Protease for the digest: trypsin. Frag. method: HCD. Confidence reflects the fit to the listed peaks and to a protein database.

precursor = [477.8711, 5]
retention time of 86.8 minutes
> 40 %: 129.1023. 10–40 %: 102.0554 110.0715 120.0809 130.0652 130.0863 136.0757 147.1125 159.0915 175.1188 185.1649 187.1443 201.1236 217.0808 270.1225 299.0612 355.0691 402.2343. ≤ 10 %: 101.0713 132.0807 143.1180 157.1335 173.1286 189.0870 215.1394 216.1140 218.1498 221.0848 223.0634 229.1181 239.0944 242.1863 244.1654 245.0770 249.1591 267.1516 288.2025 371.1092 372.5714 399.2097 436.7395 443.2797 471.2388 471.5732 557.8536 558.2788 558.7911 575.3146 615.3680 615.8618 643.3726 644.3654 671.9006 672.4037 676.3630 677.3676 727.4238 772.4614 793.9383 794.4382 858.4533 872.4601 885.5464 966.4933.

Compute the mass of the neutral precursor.
Using (m/z − 1.00728) × 5, the mass is 2384.319 Da.

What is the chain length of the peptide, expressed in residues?
21 residues.

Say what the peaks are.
{"y(1)": 147.1125, "y(2)": 218.1498, "y(4)": 402.2343, "y(7)": 772.4614, "y(8)": 885.5464, "y(8)++": 443.2797, "y(10)++": 557.8536, "y(11)++": 615.3680, "y(12)++": 671.9006, "y(14)++": 793.9383, "y(15)++": 858.4533, "y(17)++": 966.4933, "y(1)-H2O": 129.1023, "y(1)-NH3": 130.0863, "y(2)-NH3": 201.1236, "y(5)-H2O++": 249.1591, "y(13)-H2O++": 727.4238, "a(2)": 185.1649, "Imm-E": 102.0554, "y(12)++ iso1": 672.4037, "y(14)++ iso1": 794.4382}

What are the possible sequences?
VLKISEEDELDTKLTRIPSAK
P(correct): 99%

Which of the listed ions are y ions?
y1, y2, y4, y7, y8, y10, y11, y12, y14, y15 and y17.

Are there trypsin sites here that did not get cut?
3 in total, after K3, K13 and R16.

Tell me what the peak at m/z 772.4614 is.
The identity of the m/z 772.4614 peak is y(7): the last 7 residues (TRIPSAK), charge 1+.

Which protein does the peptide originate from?
Astrocytic phosphoprotein PEA-15 (PEA15, Q15121), residues 86 to 106.